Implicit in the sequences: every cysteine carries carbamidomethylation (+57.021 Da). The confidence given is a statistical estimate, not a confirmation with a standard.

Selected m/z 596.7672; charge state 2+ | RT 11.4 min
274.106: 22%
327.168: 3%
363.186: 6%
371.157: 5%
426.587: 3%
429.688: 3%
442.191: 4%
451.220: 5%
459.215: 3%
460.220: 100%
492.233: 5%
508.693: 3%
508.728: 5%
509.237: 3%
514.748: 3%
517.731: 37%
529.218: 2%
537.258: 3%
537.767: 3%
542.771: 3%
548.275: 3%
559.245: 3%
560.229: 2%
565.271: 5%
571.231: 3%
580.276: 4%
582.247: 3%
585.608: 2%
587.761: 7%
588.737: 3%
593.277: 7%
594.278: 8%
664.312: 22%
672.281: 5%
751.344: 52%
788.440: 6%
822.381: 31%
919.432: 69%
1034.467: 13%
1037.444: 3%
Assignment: SADPASATEDTK
Est. probability: 99%
Runners-up: none close
Mods: none | Molecular formula: C47H77N13O23 | Precursor mass error: -4.8 ppm | Measured neutral mass: 1191.520 Da | Stretches of unproven order: S1-A2, D10-K12
Fragment assignments:
b3	274.106
internal-PASA	327.168
y3	363.186
b4	371.157
b5	442.191
y9-H2O++	451.220
y9++	460.220
y4	492.233
y10-H2O++	508.728
y10++	517.731
b6	529.218
b7-H2O	582.247
prec-H2O++	587.761
y5	593.277
y6	664.312
y7	751.344
y8	822.381
y9	919.432
y10	1034.467

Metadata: Material from Flavobacterium sp. F52 was analysed. Enzyme used for proteolysis: trypsin. Analysis was carried out on Orbitrap Fusion.